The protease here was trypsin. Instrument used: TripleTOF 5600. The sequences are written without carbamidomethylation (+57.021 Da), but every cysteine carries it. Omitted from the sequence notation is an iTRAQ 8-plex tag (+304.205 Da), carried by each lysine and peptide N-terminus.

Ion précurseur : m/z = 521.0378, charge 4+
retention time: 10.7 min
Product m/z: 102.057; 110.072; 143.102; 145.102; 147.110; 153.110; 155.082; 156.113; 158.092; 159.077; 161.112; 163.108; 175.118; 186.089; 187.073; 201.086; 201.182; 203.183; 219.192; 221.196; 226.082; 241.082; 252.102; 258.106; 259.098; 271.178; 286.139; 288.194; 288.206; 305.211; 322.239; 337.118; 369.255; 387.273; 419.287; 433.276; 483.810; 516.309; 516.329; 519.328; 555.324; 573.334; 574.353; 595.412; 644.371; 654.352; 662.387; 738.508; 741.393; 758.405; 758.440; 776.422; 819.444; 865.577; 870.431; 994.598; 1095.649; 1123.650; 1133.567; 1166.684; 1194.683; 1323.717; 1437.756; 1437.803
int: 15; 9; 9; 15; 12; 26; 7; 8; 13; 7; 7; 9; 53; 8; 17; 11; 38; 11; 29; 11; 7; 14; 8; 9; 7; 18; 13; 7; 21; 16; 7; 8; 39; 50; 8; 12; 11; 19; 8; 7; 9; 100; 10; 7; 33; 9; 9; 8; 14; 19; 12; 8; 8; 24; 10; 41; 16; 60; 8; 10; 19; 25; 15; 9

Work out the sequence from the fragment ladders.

At charge 4+, a precursor m/z of 521.0378 gives a neutral mass of 2080.122 Da.

y ladder, starting at 19.018 for water plus a proton, read from the C-terminus:
y1 175.118: +156.100 = R
y2 288.206: +113.088 = L/I
y3 387.273: +99.067 = V
y4 516.309: +129.036 = E
y5 573.334: +57.025 = G
y6 644.371: +71.037 = A
y7 758.405: +114.034 = N
MH+ minus the last y ion: 1322.72 = an unassigned stretch

b fragments, read from the N-terminus, starting with one proton (1.007):
b2 865.577: +864.570 = a gap (could be K(+304.21) + Q, after taking off the terminal +304.21, in either order)
b4 1123.650: +258.073 = perhaps E + E
b5 1194.683: +71.033 = A
b6 1323.717: +129.034 = E
b7 1437.756: +114.039 = N

The steps fix <gap 864.570><gap 258.073>AENAGEVLR, where a mass stands for residues that they leave open. Read L as L or I.

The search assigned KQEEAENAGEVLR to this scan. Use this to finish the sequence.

864.570: (itraq8)-K(itraq8)Q, 864.564 by calculation
258.073: EE, 258.085 by calculation
Peptide mass: 2080.137 Da (calculated).

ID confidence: 0.99
Marked peaks:
158.092 y1-NH3
175.118 y1
201.086 int. EA
258.106 int. QE
271.178 y2-NH3
286.139 int. GEV
288.206 y2
305.211 whole tag
369.255 b1²⁺
387.273 y3
516.309 y4
555.324 y5-H2O
573.334 y5
644.371 y6
741.393 y7-NH3
758.405 y7
865.577 b2
870.431 y8-NH3
994.598 b3
1095.649 a4
1123.650 b4
1166.684 a5
1194.683 b5
1323.717 b6
1437.756 b7